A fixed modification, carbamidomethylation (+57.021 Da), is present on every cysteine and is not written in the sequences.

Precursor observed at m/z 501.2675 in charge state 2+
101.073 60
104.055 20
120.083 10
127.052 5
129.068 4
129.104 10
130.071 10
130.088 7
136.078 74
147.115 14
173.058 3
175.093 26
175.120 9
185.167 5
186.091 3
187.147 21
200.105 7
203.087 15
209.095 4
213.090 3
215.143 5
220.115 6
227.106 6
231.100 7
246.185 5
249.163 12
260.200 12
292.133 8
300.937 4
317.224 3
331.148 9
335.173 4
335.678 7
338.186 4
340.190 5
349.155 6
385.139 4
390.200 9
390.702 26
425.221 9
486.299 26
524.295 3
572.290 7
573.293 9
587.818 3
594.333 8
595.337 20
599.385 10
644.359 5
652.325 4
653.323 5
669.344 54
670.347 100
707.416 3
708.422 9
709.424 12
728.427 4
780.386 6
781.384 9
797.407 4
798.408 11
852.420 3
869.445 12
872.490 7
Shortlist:
  GDTEIPEIK (90%)
Modified residues: none | Molecular formula: C43H72N10O17 | Monoisotopic mass: 1000.5077 Da | Precursor error: +12.7 ppm | Cleavages seen: 6 of 8 | Organism: Carnobacterium maltaromaticum | Measured neutral mass: 1000.520 Da
Peaks accounted for: 129.104 y1-H2O | 130.088 y1-NH3 | 147.115 y1 | 173.058 b2 | 260.200 y2 | 385.139 b4-H2O | 486.299 y4 | 599.385 y5 | 728.427 y6
Another precursor seems to contribute: MAQPFSYR, 2+, precursor 500.24. Ions: 175.120 y1 | 203.087 b2 | 331.148 b3 | 338.186 y2 | 425.221 y3 | 572.290 y4 | 669.344 y5 | 797.407 y6

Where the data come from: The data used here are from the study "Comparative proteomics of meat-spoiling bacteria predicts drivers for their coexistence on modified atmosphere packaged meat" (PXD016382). Sample conditions: material: bacterial cells; medium: meat simulation medium; time: exponential growth phase. The proteins were cleaved with trypsin. Data were collected with HCD fragmentation on Q Exactive HF-X.